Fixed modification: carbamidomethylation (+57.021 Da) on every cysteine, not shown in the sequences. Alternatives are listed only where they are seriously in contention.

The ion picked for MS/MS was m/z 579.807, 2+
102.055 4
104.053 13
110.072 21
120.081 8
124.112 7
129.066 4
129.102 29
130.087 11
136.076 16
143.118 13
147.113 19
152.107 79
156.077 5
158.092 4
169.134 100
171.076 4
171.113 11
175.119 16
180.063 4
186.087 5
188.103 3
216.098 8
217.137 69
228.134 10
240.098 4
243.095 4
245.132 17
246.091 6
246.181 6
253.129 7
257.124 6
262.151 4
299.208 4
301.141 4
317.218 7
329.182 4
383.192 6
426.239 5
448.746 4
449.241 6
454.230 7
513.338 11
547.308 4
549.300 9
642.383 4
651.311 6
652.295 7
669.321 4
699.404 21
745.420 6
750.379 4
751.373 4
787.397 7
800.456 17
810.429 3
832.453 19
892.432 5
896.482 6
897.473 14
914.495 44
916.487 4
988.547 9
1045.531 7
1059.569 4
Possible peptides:
1) LMNTGEK[Crotonyl]AVK (prob. 90%)
Monoisotopic mass: 1157.6114 Da; Explained intensity: 42%; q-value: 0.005; Protein match: Glycerol kinase (glpK, P0A6F4); Location: 273-282; Peptide ends: one end was not made by the enzyme; Order not fixed by the main ion series: none
Fragment ions:
102.055 4 Imm-E
104.053 13 Imm-M
110.072 21 n/a
120.081 8 n/a
124.112 7 n/a
129.066 4 n/a
129.102 29 y1-H2O
130.087 11 y1-NH3
136.076 16 n/a
143.118 13 n/a
147.113 19 y1
152.107 79 n/a
156.077 5 n/a
158.092 4 n/a
169.134 100 n/a
171.076 4 n/a
171.113 11 n/a
175.119 16 n/a
180.063 4 n/a
186.087 5 n/a
188.103 3 n/a
216.098 8 n/a
217.137 69 a2
228.134 10 n/a
240.098 4 n/a
243.095 4 n/a
245.132 17 b2
246.091 6 n/a
246.181 6 y2
253.129 7 n/a
257.124 6 n/a
262.151 4 n/a
299.208 4 y3-H2O
301.141 4 n/a
317.218 7 y3
329.182 4 n/a
383.192 6 int. GEK[Crotonyl]
426.239 5 n/a
448.746 4 y8-H2O²⁺
449.241 6 y8-NH3²⁺
454.230 7 int. GEK[Crotonyl]A
513.338 11 y4
547.308 4 n/a
549.300 9 n/a
642.383 4 y5
651.311 6 n/a
652.295 7 n/a
669.321 4 n/a
699.404 21 y6
745.420 6 n/a
750.379 4 n/a
751.373 4 n/a
787.397 7 n/a
800.456 17 y7
810.429 3 n/a
832.453 19 n/a
892.432 5 n/a
896.482 6 y8-H2O
897.473 14 y8-NH3
914.495 44 y8
916.487 4 n/a
988.547 9 n/a
1045.531 7 y9
1059.569 4 n/a

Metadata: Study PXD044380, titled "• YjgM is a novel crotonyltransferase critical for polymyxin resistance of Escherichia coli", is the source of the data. organism=Escherichia coli. Sample conditions: material: whole-cell protein; genotype: wild type; extract: crotonyl-lysine peptide enrichment. The protease used was trypsin. For these measurements the instrument was Q Exactive and fragmentation was done by HCD.